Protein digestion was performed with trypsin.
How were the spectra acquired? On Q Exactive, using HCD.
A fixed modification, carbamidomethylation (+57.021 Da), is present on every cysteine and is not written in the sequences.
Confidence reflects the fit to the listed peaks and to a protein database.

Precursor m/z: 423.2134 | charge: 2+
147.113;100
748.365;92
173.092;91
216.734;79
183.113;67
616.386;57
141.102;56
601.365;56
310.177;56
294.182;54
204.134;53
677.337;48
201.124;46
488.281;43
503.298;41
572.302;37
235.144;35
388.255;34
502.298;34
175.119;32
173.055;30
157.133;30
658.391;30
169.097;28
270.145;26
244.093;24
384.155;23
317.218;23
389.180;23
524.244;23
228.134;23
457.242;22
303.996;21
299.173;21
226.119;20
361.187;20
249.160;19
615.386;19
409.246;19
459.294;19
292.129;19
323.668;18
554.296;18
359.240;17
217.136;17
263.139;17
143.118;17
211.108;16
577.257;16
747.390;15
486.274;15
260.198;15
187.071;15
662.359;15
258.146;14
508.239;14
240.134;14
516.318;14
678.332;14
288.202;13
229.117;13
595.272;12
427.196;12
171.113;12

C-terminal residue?
K, lysine.

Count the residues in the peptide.
7 residues.

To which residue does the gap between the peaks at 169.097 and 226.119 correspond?
Gap 57.022: glycine (G), residue mass 57.021.

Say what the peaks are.
147.113 = y_1+ +K, 294.182 = y_2+ +F, 457.242 = y_3+ +Y, 677.337 = y_5+ +GY, 748.365 = y_6+ +A, 169.097 = b_2+ +PA, 226.119 = b_3+ +G, 389.180 = b_4+ +Y, 141.102 = a_2+, 361.187 = a_4+, 292.129 = int. AGY, 384.155 = int. GYY

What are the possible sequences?
PAGYYFK (98%)

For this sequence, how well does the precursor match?
By calculation the m/z is 423.2132, which means an error of +0.4 ppm.